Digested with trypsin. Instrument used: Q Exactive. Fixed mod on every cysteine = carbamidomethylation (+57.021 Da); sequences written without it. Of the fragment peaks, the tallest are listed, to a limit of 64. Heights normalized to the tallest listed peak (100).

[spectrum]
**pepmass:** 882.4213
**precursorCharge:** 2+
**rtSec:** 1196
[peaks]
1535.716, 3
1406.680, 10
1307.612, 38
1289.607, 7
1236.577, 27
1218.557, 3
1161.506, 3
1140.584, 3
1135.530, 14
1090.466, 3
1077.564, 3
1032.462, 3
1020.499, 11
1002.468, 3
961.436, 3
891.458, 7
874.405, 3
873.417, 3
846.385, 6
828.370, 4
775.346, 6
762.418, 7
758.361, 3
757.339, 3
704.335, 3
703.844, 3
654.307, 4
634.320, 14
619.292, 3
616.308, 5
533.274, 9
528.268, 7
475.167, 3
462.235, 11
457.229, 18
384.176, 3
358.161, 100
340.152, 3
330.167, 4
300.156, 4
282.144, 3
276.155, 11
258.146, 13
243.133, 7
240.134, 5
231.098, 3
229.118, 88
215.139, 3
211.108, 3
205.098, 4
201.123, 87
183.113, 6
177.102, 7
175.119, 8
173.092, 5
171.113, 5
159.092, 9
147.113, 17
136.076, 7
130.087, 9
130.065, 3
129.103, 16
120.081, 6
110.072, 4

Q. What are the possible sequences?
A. DLEVATDEEKTAWEK
P(correct): 99%

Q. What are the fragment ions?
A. 147.113: y1, 276.155: y2, 462.235: y3, 533.274: y4, 634.320: y5, 762.418: y6, 891.458: y7, 1020.499: y8, 1135.530: y9, 1236.577: y10, 1307.612: y11, 654.307: y11++, 1406.680: y12, 703.844: y12++, 1535.716: y13, 229.118: b2, 358.161: b3, 457.229: b4, 528.268: b5, 129.103: y1-H2O, 130.087: y1-NH3, 258.146: y2-H2O, 616.308: y5-H2O, 1218.557: y10-H2O, 1289.607: y11-H2O, 211.108: b2-H2O, 340.152: b3-H2O, 201.123: a2, 330.167: a3, 873.417: precursor-H2O++, 171.113: internal-VA, 173.092: internal-AT, 215.139: internal-LE-CO, 243.133: internal-LE, 282.144: internal-EVA-H2O, 300.156: internal-EVA, 475.167: internal-TDEE, 159.092: immonium W

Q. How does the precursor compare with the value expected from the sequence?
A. The m/z should be 882.4203 in theory, so the error is +1.1 ppm.

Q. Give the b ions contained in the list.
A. b2, b3, b4 and b5.

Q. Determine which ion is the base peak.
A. Ion: b3. m/z: 358.161. Corresponds to the first 3 residues (DLE), charge 1+.